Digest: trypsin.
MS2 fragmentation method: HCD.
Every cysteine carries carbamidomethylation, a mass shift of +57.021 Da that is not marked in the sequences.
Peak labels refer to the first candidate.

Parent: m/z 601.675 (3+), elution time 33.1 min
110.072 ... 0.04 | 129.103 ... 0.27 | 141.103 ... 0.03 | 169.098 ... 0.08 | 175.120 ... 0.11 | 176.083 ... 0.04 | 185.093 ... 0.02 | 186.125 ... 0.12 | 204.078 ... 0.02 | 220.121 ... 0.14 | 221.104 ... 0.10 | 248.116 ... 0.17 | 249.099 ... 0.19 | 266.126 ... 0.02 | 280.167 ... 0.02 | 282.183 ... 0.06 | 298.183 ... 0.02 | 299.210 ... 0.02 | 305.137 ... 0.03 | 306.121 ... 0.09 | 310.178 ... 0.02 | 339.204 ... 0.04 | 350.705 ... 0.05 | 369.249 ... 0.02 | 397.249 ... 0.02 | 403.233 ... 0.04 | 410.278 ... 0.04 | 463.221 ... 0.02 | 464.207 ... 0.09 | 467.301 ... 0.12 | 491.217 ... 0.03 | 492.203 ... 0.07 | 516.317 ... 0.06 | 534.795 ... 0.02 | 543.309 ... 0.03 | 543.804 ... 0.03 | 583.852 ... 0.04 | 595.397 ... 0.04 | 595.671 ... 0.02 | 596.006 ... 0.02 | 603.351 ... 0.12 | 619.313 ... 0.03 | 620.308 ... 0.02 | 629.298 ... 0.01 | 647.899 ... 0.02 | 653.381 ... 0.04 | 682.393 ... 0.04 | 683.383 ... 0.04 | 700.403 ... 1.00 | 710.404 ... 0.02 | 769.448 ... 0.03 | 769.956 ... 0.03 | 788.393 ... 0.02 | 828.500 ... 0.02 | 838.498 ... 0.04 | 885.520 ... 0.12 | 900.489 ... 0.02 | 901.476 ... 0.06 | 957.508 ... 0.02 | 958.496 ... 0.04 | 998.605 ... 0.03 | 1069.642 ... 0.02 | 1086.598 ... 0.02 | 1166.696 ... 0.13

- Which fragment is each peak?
  175.12 y1 +R, 403.23 y3 +VE, 516.32 y4 +L, 603.35 y5 +S, 700.40 y6 +P, 350.71 y6^2, 828.50 y7 +K, 885.52 y8 +G, 998.61 y9 +L, 1069.64 y10 +A, 1166.70 y11 +P, 583.85 y11^2, 647.90 y12^2 +K, 769.45 y14^2 +GW, 266.13 b2 +QH, 682.39 y6-18, 683.38 y6-17, 248.12 b2-18, 249.10 b2-17, 305.14 b3-18, 306.12 b3-17, 491.22 b4-18, 492.20 b4-17, 619.31 b5-18, 788.39 b7-17, 900.49 b8-18, 901.48 b8-17, 957.51 b9-18, 958.50 b9-17, 1086.60 b10-17, 543.31 b10-18^2, 543.80 b10-17^2, 595.67 prec-18^3, 596.01 prec-17^3, 141.10 internal PA-28, 169.10 internal PA, 185.09 internal PS, 186.13 internal GK, 282.18 internal PAL, 299.21 internal LGK, 339.20 internal PALG, 397.25 internal PSLV, 410.28 internal KPAL, 467.30 internal PALGK, 110.07 imm H, 769.96 y14^2 13C

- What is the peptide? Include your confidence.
  QHGWKPALGKPSLVER
P(correct): 0.99

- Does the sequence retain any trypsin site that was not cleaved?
  There are none.

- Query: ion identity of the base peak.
  m/z: 700.403 | Ion: y6 | Description: the last 6 residues (PSLVER), charge 1+

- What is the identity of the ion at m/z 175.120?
  mz=175.120; ion=y1; description=the last residue (R), charge 1+